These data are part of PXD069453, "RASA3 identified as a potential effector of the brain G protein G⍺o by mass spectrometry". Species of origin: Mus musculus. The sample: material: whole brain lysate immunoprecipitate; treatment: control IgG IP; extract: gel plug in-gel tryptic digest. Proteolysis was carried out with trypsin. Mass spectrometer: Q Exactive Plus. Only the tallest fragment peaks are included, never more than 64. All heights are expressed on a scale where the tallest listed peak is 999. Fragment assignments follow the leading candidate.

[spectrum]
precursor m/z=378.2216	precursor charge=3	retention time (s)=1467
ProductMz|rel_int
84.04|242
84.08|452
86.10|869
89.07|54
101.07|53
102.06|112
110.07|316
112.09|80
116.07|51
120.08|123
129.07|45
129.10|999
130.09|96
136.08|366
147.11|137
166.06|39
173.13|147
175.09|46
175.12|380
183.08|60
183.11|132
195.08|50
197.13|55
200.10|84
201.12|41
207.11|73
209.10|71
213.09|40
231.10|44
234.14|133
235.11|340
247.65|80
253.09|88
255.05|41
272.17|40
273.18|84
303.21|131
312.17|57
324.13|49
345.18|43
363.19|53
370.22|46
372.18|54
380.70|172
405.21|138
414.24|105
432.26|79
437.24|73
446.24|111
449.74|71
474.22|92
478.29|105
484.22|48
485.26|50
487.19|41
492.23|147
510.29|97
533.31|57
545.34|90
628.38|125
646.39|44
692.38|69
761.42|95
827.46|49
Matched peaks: 84.04 (imm E-H2O), 84.08 (imm K-NH3), 86.10 (imm L/I), 101.07 (imm Q), 102.06 (imm E), 112.09 (imm R-NH3), 175.12 (y1), 273.18 (y4++), 303.21 (y2), 414.24 (y3-H2O), 432.26 (y3), 437.24 (y7-H2O++), 446.24 (y7++), 478.29 (y8-CH4SO++), 510.29 (y8++), 545.34 (y4), 628.38 (y5-CH4SO), 692.38 (y5)
Likeliest peptide: LKAQM(+15.99)IEKR
Reliability: 99%
Modifications: oxidation on M5
Chemical formula: C48H89N15O14S
Precursor error: -0.4 ppm
Matched intensity: 39%
Backbone bonds with an ion: 7 of 8
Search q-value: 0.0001
Species: Mus musculus
Measured neutral mass: 1131.643 Da
Residues the ladder does not order: A3-Q4